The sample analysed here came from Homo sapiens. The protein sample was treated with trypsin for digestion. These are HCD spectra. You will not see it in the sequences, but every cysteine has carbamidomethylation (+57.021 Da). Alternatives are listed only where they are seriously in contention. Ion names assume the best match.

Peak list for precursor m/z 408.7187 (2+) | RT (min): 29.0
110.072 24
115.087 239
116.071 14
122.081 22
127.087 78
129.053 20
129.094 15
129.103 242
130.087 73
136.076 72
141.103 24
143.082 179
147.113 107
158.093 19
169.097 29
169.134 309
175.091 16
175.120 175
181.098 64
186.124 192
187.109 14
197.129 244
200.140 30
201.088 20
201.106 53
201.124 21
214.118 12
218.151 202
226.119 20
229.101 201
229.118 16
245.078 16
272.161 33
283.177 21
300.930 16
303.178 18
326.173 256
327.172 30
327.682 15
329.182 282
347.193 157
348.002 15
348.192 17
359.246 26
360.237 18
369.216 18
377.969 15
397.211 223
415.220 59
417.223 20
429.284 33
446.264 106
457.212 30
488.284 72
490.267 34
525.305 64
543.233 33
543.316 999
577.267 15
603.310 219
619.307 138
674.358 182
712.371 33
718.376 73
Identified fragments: 147.113 -> y1, 218.151 -> y2, 347.193 -> y3, 446.264 -> y4, 543.316 -> y5, 272.161 -> y5^2, 674.358 -> y6, 143.082 -> b2, 129.103 -> y1-18, 130.087 -> y1-17, 200.140 -> y2-18, 201.124 -> y2-17, 329.182 -> y3-18, 525.305 -> y5-18, 115.087 -> a2, 169.134 -> internal PV-28, 197.129 -> internal PV, 201.088 -> internal EA, 201.106 -> internal MP-28, 229.101 -> internal MP, 229.118 -> internal VE, 326.173 -> internal PVE, 397.211 -> internal PVEA, 457.212 -> internal MPVE
Likeliest peptide: AAMPVEAK, 99%
Formula: C35H61N9O11S | Calculated monoisotopic mass: 815.4211 Da | Backbone bonds with an ion: 6 of 7 | Protein match: Kelch-like protein 6 (KLHL6, Q8WZ60) | Protein positions: 500-507 | Protein's organism: Homo sapiens | Measured neutral mass: 815.423 Da